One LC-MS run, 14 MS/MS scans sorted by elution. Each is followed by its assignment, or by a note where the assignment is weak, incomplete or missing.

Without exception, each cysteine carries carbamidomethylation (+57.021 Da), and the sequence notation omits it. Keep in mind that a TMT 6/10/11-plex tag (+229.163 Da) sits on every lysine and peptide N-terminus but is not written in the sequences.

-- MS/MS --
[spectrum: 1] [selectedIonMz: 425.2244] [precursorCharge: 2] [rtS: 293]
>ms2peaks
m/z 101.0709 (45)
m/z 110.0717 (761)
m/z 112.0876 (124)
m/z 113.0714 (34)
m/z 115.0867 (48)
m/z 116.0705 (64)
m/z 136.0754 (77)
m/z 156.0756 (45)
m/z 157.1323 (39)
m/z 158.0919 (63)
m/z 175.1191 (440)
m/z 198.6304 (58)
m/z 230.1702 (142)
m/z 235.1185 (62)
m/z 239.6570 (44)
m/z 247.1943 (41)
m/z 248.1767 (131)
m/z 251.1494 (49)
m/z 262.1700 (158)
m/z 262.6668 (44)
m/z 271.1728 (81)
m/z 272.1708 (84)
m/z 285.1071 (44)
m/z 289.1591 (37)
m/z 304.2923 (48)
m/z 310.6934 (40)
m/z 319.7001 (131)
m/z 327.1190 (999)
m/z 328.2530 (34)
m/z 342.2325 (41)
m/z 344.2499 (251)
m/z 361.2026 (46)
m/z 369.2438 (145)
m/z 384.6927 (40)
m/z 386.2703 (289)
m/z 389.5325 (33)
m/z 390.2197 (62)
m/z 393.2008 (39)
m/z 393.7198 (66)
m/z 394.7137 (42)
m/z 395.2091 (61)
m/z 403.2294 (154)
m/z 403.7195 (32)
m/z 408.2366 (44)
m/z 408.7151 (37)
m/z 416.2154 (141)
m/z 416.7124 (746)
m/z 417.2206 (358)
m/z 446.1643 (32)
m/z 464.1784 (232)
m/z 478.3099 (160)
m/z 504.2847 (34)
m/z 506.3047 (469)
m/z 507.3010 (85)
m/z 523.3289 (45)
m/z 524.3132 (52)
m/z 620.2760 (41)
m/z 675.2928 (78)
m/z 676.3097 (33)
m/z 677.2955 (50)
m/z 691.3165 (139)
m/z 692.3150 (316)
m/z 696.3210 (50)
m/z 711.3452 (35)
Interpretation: unknown

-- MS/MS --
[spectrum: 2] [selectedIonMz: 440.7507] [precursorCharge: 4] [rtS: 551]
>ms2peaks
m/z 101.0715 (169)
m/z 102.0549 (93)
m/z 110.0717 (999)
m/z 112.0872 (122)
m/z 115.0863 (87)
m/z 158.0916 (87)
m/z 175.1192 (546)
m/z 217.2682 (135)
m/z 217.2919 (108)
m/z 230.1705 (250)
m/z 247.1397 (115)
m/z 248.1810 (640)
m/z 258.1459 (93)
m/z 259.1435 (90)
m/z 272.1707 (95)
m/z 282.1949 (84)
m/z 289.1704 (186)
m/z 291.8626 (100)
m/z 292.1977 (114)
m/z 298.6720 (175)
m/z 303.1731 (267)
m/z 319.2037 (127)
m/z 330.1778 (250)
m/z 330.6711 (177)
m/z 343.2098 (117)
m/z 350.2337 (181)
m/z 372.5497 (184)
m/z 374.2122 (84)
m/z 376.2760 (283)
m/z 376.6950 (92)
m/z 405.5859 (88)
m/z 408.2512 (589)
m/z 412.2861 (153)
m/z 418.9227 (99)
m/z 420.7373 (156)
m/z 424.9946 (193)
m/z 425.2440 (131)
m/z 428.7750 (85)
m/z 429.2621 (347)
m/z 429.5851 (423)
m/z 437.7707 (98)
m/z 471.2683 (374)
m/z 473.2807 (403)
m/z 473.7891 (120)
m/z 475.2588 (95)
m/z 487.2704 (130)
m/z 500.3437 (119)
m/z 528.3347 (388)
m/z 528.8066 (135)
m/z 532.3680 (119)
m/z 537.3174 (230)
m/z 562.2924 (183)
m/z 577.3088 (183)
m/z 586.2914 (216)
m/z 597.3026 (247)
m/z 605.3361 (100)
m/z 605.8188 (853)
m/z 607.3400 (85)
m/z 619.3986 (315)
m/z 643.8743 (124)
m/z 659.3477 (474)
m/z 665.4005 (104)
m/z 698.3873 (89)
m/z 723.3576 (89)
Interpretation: unidentified

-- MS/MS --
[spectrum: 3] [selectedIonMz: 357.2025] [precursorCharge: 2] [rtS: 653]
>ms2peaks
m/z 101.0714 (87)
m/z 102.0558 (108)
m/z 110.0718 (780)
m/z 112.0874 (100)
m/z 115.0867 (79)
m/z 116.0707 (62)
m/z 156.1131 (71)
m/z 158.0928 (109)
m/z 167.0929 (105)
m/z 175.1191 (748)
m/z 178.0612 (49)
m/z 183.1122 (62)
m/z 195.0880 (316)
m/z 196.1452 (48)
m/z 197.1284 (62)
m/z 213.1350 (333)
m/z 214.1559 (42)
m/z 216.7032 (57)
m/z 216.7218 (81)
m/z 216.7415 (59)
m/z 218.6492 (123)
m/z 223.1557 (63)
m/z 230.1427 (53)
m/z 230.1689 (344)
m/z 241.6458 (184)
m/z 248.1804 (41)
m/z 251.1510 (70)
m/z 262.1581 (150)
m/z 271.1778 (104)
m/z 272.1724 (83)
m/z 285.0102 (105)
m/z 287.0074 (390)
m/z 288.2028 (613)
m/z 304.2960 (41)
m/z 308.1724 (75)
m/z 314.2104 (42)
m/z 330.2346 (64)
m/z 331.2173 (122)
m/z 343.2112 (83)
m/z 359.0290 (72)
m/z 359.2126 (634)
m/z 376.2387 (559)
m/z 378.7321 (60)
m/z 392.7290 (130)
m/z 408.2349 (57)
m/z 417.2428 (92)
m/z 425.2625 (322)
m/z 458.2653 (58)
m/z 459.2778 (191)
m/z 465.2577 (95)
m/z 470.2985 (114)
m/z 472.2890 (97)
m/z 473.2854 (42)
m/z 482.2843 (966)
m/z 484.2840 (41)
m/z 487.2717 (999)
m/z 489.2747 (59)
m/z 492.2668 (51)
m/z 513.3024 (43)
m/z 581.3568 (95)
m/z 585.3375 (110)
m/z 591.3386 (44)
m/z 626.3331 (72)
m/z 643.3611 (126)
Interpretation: no confident match

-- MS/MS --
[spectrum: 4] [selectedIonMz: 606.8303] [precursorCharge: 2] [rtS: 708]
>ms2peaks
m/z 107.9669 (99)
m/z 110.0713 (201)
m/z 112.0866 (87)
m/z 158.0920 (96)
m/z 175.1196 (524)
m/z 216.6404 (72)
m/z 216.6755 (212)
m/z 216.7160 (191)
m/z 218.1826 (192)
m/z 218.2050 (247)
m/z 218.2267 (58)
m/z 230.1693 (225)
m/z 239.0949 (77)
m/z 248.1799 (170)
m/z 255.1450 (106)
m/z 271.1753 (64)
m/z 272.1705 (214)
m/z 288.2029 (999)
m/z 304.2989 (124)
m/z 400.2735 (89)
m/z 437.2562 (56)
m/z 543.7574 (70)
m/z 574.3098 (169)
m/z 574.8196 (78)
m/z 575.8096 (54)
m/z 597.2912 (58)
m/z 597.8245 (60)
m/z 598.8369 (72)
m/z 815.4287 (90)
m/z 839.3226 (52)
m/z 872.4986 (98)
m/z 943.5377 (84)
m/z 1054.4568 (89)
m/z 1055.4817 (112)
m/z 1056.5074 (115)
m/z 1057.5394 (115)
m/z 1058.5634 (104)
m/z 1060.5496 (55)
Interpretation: unknown

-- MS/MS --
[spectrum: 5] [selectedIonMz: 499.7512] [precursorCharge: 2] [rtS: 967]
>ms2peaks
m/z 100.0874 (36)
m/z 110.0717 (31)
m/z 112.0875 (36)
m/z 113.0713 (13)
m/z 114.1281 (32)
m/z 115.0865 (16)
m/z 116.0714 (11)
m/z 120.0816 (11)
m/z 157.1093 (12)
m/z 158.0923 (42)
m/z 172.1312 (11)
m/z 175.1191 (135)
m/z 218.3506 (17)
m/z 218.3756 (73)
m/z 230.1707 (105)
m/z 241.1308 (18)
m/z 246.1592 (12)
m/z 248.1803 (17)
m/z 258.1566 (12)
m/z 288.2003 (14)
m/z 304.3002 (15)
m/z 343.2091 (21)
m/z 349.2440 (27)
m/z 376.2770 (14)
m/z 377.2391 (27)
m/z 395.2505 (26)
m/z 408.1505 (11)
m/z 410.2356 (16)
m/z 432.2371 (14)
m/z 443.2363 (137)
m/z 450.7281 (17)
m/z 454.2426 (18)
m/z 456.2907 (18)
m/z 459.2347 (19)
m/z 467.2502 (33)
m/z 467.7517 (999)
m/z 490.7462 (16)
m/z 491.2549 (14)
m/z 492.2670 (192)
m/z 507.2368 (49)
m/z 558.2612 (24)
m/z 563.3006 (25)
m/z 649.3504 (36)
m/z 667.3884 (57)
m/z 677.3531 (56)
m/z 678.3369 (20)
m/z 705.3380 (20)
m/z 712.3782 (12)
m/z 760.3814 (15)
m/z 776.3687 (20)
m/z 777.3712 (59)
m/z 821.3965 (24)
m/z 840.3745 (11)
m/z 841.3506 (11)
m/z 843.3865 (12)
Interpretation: none found

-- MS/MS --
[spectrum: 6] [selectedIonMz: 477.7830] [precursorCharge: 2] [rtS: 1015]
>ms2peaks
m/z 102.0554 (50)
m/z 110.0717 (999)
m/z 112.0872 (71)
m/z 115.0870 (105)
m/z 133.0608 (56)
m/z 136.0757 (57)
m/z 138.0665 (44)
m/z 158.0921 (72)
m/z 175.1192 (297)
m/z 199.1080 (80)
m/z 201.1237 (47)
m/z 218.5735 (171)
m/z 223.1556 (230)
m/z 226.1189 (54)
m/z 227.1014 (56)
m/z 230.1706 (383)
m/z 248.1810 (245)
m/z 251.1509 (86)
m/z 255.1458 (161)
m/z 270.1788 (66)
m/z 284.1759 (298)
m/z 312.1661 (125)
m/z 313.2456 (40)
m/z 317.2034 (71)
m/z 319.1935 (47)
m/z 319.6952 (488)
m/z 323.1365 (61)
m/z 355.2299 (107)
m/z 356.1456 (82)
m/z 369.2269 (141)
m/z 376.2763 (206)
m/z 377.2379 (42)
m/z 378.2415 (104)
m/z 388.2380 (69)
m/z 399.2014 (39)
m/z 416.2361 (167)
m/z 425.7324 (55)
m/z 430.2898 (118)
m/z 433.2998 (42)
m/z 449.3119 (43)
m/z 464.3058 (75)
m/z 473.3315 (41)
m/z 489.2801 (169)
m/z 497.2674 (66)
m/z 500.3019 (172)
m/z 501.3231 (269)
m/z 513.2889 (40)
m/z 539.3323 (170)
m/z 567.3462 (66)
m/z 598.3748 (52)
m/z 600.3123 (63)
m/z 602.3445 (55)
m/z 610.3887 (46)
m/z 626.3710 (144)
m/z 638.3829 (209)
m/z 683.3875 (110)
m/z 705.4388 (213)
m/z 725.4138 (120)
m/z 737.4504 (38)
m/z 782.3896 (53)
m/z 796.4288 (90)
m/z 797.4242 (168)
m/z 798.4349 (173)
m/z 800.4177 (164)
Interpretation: GEPLGPR
Confidence in the match: tentative
Also possible: none
Peak labels: cleaved tag 230.17, y1+ 175.12, y5+ 539.33, b2+ 416.24, y2-NH3+ 255.15, b4+ 626.37, y3-NH3+ 312.17, b5+ 683.39, y1-NH3+ 158.09, R-NH3 immonium 112.09, a2+ 388.24, a4+ 598.37, E immonium 102.06, b3+ 513.29

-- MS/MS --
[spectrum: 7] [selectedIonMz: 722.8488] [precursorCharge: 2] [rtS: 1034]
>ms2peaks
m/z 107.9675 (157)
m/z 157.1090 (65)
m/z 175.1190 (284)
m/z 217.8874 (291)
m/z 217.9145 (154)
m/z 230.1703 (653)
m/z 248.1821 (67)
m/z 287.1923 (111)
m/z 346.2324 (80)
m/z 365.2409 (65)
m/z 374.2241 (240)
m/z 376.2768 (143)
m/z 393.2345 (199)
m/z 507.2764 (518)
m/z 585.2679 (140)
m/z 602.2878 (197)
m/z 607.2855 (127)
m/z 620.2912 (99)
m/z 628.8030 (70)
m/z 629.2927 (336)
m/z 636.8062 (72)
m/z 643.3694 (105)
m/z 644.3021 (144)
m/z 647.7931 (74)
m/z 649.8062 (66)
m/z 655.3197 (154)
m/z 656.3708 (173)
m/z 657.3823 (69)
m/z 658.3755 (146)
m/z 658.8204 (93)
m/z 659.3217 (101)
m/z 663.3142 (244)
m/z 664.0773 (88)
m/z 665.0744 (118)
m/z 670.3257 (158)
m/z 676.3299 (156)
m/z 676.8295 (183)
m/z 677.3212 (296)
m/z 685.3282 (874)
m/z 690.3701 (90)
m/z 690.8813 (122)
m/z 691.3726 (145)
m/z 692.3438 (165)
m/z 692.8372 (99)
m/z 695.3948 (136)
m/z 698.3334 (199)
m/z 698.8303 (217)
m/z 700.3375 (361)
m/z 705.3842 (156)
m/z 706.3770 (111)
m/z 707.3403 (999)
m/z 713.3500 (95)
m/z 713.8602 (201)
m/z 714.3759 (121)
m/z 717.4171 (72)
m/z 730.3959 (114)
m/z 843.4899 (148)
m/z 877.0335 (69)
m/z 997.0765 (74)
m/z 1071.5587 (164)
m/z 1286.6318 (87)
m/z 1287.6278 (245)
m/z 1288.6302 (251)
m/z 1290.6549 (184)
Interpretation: unassigned

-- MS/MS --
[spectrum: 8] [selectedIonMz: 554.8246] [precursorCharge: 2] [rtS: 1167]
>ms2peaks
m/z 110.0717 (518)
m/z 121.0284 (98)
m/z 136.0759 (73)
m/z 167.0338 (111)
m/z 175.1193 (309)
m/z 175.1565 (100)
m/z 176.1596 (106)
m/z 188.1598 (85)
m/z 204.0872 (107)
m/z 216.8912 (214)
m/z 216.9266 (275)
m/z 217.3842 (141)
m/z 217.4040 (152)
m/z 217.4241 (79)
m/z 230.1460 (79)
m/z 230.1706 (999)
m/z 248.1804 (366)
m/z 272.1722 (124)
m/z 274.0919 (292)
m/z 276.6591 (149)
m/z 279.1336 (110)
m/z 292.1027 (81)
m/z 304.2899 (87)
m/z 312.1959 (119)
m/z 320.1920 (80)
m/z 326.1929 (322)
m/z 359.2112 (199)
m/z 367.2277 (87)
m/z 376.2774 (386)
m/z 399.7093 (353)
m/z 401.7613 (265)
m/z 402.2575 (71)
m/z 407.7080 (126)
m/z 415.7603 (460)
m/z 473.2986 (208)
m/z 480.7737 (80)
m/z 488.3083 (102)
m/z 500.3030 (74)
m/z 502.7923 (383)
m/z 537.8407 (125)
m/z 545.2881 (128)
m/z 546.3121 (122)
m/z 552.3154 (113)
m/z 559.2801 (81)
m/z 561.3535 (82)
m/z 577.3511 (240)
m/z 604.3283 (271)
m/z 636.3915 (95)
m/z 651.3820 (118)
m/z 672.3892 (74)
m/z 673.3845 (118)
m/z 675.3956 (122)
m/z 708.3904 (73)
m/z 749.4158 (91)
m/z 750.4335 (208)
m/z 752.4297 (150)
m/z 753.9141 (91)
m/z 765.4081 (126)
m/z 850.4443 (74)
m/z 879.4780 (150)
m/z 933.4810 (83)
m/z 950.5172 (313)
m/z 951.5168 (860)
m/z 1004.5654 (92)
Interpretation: none found

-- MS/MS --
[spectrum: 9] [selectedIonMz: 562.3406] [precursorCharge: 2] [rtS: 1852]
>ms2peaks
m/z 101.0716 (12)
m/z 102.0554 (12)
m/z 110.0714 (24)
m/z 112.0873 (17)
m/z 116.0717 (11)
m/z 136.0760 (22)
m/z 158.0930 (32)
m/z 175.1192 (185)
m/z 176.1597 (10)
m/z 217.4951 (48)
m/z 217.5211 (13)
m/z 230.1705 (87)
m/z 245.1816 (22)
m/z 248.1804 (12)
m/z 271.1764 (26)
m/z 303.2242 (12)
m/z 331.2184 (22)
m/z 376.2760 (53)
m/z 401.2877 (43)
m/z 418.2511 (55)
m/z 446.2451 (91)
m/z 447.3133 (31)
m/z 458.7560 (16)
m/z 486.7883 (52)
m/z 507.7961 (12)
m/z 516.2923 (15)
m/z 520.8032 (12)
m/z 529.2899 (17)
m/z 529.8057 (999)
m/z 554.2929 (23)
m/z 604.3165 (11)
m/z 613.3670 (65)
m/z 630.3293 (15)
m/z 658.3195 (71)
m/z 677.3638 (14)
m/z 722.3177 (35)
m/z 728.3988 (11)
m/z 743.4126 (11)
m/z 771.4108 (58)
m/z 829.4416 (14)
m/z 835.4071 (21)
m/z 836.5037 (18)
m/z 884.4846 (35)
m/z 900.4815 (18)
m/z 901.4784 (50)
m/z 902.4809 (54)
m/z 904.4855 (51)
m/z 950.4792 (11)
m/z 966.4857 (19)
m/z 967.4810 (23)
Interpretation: unassigned

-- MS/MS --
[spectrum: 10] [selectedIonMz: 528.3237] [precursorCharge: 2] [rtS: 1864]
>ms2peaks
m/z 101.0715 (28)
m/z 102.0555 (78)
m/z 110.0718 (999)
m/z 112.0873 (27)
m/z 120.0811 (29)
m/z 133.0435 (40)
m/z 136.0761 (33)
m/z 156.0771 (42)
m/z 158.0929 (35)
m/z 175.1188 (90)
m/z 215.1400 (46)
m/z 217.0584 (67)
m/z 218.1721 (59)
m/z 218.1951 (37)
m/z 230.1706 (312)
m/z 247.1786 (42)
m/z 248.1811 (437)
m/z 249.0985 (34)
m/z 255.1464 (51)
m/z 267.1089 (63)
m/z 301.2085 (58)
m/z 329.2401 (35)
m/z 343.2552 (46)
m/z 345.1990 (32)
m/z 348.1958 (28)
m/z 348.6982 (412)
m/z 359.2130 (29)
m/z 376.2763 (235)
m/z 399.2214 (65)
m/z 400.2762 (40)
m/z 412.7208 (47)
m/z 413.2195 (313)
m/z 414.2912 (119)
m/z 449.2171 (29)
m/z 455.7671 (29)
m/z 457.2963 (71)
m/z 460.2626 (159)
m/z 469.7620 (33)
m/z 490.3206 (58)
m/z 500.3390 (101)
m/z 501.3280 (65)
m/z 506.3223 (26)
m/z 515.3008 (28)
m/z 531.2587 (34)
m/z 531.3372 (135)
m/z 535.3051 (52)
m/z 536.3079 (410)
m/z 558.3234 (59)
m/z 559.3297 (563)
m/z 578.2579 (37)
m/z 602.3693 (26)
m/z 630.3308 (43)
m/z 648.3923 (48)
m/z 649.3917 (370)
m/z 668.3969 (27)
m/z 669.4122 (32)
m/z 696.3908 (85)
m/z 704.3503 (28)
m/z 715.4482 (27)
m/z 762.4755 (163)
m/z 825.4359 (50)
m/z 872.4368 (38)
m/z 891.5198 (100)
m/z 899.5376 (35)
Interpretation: unknown

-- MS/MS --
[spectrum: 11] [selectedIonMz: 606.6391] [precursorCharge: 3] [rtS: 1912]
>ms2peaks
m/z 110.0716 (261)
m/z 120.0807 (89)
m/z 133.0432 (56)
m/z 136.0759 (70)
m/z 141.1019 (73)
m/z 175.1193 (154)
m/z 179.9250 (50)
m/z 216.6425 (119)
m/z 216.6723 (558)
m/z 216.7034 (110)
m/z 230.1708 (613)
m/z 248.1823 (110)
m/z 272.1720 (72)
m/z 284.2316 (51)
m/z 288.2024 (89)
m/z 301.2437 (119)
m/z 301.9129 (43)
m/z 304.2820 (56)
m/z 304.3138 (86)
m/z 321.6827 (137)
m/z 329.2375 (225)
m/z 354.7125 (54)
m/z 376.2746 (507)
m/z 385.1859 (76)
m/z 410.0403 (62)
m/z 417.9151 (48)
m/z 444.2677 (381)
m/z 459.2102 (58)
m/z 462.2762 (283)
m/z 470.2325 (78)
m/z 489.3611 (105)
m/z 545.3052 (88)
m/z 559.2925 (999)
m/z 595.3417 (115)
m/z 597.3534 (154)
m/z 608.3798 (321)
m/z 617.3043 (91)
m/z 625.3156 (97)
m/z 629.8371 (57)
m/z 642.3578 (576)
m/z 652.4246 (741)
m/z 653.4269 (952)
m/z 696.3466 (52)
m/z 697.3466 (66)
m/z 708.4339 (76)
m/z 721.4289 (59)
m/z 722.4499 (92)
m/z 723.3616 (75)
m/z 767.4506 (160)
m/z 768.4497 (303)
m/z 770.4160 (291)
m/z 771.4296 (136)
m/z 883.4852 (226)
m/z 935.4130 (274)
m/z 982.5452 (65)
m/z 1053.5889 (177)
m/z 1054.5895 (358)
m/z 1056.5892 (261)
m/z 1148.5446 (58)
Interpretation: unassigned

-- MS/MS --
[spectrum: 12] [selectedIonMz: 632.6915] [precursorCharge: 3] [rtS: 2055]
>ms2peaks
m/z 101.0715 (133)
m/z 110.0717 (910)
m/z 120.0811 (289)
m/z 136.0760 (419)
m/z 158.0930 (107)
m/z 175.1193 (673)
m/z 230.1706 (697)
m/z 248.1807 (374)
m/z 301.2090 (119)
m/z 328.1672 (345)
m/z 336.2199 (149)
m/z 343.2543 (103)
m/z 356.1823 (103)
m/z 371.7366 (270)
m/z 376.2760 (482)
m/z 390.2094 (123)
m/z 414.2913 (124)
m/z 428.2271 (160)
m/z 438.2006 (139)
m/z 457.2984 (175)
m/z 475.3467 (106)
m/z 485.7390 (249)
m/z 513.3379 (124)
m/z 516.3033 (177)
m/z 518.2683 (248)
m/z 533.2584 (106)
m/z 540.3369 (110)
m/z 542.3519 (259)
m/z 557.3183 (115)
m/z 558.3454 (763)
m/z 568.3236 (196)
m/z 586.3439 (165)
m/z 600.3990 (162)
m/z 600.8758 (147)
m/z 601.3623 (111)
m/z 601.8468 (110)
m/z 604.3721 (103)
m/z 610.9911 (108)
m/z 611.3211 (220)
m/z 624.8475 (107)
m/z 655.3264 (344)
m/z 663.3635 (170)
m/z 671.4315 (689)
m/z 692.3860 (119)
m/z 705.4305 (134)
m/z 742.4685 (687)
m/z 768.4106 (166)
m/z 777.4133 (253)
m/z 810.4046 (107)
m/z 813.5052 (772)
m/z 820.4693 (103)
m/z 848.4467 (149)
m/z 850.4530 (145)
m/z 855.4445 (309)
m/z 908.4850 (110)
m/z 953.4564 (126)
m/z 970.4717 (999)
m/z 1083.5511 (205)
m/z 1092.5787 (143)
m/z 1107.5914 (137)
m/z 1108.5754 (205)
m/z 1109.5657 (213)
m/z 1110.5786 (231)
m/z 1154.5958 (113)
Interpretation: LGGTIAAINSIHQNTR picked at isotope +1
Confidence in the match: fairly confident
Also possible: none
Residues whose order the peaks leave open: I8-N9, N14-T15
Peak labels: H immonium 110.07, b7+ 813.51, b4+ 558.35, cleaved tag 230.17, b5+ 671.43, b6+ 742.47, y1+ 175.12, y5++ 328.17, y5+ 655.33, y7+ 855.44, y4+ 518.27, b3+ 457.30, y6+ 768.41, y7++ 428.23, Q immonium 101.07, y3+ 390.21, b4-H2O+ 540.34, y1-NH3+ 158.09, b1+ 343.25

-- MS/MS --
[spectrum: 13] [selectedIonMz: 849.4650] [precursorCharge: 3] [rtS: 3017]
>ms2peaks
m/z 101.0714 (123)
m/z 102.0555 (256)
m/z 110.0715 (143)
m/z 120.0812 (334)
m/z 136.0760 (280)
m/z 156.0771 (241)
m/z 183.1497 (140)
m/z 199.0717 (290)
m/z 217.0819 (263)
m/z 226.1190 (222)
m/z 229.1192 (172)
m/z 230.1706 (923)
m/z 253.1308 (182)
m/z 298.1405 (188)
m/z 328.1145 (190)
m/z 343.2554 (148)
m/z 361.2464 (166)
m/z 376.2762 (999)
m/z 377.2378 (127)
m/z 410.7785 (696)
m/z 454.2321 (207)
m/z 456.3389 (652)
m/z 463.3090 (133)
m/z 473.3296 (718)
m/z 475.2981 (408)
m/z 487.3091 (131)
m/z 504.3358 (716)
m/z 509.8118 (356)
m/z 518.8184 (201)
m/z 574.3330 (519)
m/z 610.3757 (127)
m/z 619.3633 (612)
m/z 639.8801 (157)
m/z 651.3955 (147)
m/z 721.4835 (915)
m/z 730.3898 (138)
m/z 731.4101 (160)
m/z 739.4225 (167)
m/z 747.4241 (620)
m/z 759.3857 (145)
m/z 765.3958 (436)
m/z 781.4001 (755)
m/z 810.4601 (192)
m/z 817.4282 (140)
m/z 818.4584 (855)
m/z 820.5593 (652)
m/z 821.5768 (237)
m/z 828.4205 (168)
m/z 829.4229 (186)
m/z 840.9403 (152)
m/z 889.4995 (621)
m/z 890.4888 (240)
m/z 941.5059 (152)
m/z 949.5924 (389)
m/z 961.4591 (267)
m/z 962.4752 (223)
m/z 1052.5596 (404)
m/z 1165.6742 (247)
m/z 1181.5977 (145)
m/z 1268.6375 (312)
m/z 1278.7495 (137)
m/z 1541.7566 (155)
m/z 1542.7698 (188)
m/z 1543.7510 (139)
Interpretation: unknown

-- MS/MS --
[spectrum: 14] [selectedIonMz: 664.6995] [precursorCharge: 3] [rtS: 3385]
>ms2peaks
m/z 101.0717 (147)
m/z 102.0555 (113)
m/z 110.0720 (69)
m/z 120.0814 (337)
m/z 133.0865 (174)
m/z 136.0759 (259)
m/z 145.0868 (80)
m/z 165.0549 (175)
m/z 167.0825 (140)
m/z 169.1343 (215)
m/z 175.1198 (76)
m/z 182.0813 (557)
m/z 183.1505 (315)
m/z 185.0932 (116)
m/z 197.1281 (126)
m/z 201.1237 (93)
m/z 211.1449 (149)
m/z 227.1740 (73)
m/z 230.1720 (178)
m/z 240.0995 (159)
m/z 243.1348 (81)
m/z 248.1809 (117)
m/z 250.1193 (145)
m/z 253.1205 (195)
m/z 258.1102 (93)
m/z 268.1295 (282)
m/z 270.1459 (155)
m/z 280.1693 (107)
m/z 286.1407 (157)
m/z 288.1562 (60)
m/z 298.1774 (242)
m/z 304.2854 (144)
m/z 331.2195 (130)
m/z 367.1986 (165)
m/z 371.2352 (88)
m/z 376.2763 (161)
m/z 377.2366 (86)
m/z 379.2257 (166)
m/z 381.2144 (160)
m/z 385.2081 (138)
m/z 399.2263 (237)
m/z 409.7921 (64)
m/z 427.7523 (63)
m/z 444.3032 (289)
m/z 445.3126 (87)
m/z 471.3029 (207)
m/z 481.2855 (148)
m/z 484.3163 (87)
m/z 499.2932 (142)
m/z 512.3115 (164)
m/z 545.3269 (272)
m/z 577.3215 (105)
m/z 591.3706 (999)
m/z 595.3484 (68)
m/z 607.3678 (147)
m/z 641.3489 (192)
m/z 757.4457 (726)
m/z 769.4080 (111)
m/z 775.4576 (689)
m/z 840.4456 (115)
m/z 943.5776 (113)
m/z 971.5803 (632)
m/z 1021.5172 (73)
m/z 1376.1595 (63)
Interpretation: no confident match

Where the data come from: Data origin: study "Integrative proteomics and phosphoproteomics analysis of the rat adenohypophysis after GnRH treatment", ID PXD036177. The biological source of the sample is Rattus norvegicus. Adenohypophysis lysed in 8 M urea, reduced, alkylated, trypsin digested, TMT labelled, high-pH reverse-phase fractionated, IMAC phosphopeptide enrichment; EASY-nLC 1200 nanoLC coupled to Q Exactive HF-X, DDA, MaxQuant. Conditions of this sample: material: adenohypophysis; multiplexed conditions: negative control and GnRH (gonadorelin) treated. Digestion was done with trypsin. Fragmentation technique: HCD.